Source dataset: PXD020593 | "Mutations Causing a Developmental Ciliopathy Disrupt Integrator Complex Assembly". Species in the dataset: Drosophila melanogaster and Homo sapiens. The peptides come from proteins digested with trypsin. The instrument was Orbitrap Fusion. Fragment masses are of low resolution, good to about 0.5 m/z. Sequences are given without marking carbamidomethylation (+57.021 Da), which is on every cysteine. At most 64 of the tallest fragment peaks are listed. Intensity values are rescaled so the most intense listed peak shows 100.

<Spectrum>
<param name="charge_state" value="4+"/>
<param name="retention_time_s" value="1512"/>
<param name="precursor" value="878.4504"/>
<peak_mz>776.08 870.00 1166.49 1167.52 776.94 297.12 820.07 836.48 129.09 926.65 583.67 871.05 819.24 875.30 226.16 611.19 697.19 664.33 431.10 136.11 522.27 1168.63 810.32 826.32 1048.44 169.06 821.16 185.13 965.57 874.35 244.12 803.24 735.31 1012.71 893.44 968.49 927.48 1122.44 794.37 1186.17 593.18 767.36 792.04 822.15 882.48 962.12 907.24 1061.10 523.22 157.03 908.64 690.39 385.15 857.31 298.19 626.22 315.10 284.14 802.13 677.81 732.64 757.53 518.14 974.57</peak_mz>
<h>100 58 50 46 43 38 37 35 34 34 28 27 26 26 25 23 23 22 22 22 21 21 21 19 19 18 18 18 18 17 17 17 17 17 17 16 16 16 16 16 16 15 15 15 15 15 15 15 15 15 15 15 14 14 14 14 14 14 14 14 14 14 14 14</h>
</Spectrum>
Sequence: AATAPAGAAATAGASPSYTAITSPVSTPTSALANSHLR
Confidence: fairly high
PTMs: none | Monoisotopic mass: 3509.7750 Da | Precursor mass error: -0.7 ppm | Intensity explained: 47% | Cleavages seen: 16 of 37 | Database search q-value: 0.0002 | Protein match: Polycomb protein Scm (Scm, Q9VHA0) | Protein's organism: Drosophila melanogaster | Neutral mass: 3509.772 Da | Order not fixed by the main ion series: A1-T3, P5-A8, A9-A14, P16-Y18, T22-S23, P24-V25, S26-T27, P28-T29, S30-A31, N34-R38
Assigned peaks: 136.11 = Imm-Y | 157.03 = y1-H2O | 244.12 = b3 | 297.12 = b4-H2O | 315.10 = b4 | 583.67 = y11^2 | 593.18 = b8-H2O | 611.19 = b8 | 626.22 = y5 | 677.81 = y13^2 | 697.19 = y6 | 735.31 = b10-H2O | 776.08 = y15^2 | 810.32 = y7 | 820.07 = y24^3 | 870.00 = y17^2 | 926.65 = y18^2 | 962.12 = y19^2 | 968.49 = y9 | 1012.71 = y20^2 | 1122.44 = b26^2 or b15-H2O | 1166.49 = y11 | 1167.52 = y11+i | 1186.17 = y23^2